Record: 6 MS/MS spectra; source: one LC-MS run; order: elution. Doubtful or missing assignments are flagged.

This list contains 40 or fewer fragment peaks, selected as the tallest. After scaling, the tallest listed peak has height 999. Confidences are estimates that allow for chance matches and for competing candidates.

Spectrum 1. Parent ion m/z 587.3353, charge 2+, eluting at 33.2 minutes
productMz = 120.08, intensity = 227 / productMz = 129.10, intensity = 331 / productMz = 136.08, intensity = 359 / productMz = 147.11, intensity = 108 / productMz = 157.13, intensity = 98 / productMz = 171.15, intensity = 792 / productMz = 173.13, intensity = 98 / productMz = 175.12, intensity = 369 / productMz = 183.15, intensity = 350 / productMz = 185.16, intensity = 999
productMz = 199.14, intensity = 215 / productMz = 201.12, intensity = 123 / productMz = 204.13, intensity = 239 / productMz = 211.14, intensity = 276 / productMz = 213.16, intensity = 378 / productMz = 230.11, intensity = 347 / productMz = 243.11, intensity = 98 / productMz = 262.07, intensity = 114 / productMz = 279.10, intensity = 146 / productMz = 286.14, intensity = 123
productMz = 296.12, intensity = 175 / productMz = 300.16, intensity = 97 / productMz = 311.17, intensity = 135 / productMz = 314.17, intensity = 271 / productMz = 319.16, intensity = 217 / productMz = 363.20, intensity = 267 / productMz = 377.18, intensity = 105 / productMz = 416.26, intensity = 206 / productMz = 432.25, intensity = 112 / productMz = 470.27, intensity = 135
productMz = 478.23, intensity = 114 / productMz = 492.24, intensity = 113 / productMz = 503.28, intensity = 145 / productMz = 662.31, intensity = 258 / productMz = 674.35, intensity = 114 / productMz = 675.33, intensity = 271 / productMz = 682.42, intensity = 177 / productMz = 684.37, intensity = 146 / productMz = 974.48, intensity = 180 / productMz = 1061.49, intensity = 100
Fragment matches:
y2 +NY 296.12
y4 +PV 492.24
b2 +LV 213.16
b6 682.42
y2-NH3 279.10
y3-H2O 377.18
a2 185.16
NPV internal 311.17
LNKN internal 470.27
imm Y 136.08
Proposed peptide: LVLNKNPVNY (prob. 55%) / anything else (prob. 45%)

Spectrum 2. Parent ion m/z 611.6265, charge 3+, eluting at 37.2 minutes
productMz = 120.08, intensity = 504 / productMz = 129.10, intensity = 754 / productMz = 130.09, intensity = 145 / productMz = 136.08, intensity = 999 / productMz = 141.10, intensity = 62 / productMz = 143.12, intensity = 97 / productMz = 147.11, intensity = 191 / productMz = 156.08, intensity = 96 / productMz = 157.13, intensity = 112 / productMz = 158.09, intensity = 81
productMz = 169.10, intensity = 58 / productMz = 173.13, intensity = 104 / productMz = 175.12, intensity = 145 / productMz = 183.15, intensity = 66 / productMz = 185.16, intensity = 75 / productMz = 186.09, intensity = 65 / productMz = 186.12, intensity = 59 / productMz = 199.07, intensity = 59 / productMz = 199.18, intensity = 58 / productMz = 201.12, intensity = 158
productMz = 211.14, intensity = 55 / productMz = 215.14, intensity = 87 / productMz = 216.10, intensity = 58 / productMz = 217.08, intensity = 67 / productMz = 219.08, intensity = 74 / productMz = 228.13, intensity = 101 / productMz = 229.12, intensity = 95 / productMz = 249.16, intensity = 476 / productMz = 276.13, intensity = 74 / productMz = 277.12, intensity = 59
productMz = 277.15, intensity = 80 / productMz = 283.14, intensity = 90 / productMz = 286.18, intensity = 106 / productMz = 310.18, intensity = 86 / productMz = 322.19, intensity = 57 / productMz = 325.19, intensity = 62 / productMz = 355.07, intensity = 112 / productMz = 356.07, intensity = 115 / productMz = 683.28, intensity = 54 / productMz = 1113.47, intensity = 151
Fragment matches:
y1 +K 147.11
y2 +Y 310.18
y5 +EDE 683.28
y9 1113.47
b2 +YL 277.15
y1-H2O 129.10
y1-NH3 130.09
a2 249.16
ES-H2O internal 199.07
ES internal 217.08
imm F 120.08
imm Y 136.08
Proposed peptide: YLESVKPFAN(+0.98)EDEYK (prob. 70%) / anything else (prob. 30%)

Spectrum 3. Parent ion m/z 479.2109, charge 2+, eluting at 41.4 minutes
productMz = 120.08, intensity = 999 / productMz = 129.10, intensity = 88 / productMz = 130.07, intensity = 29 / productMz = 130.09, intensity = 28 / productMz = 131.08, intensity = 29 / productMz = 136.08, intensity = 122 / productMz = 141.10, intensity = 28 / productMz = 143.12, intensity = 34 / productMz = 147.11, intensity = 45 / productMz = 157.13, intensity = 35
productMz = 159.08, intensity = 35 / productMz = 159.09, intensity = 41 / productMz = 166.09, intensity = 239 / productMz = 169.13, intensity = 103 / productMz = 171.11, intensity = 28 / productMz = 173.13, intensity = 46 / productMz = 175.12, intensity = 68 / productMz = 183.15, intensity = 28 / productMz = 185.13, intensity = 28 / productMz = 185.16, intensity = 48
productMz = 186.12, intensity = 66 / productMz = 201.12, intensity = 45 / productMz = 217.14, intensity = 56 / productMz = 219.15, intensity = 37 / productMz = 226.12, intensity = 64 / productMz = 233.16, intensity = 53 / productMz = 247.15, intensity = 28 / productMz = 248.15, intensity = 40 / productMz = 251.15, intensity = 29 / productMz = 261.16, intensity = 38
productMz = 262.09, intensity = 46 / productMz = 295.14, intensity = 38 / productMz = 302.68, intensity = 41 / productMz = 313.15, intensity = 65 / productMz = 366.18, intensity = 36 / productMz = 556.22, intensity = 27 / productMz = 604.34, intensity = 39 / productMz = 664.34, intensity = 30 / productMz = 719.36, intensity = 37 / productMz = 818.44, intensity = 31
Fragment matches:
y1 +F 166.09
y2 +F 313.15
b2 +M(+15.99)N 262.09
b3-CH4SO 295.14
b5-H2O 556.22
SA-CO internal 131.08
SA internal 159.08
PQ internal 226.12
imm F 120.08
Proposed peptide: M(+15.99)NPQSAFF (prob. 40%) / anything else (prob. 60%)

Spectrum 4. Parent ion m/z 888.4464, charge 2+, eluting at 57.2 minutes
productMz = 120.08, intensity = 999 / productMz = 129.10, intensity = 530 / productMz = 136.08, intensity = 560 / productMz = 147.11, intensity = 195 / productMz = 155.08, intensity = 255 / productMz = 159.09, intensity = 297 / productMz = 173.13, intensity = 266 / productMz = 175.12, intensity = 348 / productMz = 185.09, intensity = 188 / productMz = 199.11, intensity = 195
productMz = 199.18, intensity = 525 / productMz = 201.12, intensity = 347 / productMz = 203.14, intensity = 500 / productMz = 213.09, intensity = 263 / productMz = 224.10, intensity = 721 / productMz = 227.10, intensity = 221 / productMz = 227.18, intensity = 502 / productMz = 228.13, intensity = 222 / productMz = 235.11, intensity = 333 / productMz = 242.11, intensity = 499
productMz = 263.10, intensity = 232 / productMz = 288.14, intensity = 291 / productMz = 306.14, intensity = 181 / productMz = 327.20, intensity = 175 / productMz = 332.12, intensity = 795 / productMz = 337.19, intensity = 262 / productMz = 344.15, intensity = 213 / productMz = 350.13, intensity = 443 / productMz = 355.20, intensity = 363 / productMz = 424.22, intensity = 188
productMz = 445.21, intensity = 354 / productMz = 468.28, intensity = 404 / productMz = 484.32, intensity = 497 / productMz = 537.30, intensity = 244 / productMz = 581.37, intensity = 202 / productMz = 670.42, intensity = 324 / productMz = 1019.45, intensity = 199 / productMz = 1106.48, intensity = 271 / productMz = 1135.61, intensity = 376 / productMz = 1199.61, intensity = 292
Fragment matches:
y2 +LA 203.14
y7 670.42
b3 +ASF 306.14
b10 1019.45
b11 +S 1106.48
b3-H2O 288.14
imm F 120.08
Proposed peptide: ASFANEDGQVSPGSLLLA (prob. 60%) / anything else (prob. 40%)

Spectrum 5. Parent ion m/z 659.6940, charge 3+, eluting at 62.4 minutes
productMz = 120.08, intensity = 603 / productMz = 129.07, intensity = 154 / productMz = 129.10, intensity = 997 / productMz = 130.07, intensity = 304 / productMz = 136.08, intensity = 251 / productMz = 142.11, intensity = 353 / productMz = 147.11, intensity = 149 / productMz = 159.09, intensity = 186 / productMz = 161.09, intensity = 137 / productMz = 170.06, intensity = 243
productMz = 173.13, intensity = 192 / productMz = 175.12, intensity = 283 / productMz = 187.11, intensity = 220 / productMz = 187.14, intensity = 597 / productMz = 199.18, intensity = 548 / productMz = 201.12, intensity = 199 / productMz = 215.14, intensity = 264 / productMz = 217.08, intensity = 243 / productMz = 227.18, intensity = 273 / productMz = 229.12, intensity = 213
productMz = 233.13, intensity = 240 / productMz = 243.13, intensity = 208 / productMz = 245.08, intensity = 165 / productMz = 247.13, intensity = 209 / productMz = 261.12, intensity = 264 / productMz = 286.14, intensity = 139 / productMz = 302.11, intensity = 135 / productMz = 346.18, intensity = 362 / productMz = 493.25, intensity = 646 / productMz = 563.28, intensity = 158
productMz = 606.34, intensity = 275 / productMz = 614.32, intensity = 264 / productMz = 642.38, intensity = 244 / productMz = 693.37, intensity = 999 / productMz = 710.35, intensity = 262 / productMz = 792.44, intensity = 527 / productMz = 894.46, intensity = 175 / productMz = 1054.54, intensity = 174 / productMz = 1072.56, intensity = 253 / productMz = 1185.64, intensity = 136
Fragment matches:
y1 +R 175.12
y3 +GN 346.18
y4 +F 493.25
y4++ 247.13
y5 +L 606.34
y6 +S 693.37
y7 +V 792.44
b6 642.38
b10 1072.56
b11 +L 1185.64
b10-H2O 1054.54
imm F 120.08
Proposed peptide: KATDLLLDDSLVSLFGNR (prob. 90%)

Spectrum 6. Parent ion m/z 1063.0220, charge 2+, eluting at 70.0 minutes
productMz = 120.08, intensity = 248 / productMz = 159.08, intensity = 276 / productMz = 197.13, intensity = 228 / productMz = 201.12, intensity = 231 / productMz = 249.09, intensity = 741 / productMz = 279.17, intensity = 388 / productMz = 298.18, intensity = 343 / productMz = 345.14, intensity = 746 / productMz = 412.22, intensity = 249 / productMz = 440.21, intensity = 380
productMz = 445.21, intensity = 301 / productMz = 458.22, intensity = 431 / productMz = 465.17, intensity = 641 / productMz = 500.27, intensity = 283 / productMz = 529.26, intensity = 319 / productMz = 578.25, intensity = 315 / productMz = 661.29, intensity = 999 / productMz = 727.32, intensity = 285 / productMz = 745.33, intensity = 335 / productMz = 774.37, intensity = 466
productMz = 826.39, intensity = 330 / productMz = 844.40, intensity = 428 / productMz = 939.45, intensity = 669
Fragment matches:
y2 +LF 279.17
y8 939.45
b2 +SA 159.08
b4 +AD 345.14
b5 +I 458.22
b6 +A 529.26
b8 +SE 745.33
b9 +V 844.40
b5-H2O 440.21
b8-H2O 727.32
b9-H2O 826.39
PV internal 197.13
VT internal 201.12
TM(+15.99) internal 249.09
TPV internal 298.18
PVTM(+15.99) internal 445.21
TM(+15.99)TD internal 465.17
PVTM(+15.99)TD internal 661.29
imm F 120.08
Proposed peptide: SAADIASEVLQTPVTM(+15.99)TDLF (prob. 90%)

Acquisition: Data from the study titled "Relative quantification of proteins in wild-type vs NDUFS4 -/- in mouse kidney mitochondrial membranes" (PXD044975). Material from Mus musculus was analysed. Experimental condition: material: kidney mitochondrial membranes; genotype: wild type; health: healthy; time: age 4-5 weeks. Enzymatic digestion was performed using trypsin. Spectra were acquired by HCD fragmentation; the instrument was Q Exactive HF.